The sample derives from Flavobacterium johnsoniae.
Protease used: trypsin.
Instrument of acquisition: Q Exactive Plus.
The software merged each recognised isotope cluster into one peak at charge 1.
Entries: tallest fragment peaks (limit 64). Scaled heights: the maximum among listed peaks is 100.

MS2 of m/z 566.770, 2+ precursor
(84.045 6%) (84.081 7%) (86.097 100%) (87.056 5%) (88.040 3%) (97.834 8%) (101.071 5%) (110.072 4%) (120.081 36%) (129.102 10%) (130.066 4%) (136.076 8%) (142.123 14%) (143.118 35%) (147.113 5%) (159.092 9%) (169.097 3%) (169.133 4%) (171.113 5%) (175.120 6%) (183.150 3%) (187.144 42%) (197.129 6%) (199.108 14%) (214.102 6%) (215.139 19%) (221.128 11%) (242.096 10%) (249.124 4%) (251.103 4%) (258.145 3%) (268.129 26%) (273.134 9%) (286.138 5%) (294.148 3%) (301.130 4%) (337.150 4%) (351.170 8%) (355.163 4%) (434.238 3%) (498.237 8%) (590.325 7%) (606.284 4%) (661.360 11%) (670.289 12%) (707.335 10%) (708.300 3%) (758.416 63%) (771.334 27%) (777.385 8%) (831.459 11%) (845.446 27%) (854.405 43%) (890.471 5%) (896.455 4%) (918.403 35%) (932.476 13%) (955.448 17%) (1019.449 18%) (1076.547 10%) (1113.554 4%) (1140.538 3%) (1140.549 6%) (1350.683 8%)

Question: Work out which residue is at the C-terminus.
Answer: Lysine, i.e. K.

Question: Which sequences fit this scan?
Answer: ITFTD(+57.02)FGM(+15.99)K
ID confidence: 90%
Close rivals: nothing close

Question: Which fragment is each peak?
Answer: 147.113 = y1, 294.148 = y2, 351.170 = y3, 498.237 = y4, 670.289 = y5, 771.334 = y6, 918.403 = y7, 1019.449 = y8, 215.139 = b2, 129.102 = y1-H2O, 434.238 = y4-CH4SO, 606.284 = y5-CH4SO, 707.335 = y6-CH4SO, 854.405 = y7-CH4SO, 955.448 = y8-CH4SO, 197.129 = b2-H2O, 187.144 = a2, 84.081 = imm. K-NH3, 86.097 = imm. L/I, 120.081 = imm. F

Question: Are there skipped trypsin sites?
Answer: The peptide contains none.

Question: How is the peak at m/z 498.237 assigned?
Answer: m/z 498.237 is identified as y4, representing the last 4 residues (FGMK), charge 1+.

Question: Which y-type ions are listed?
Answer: y1, y2, y3, y4, y5, y6, y7 and y8.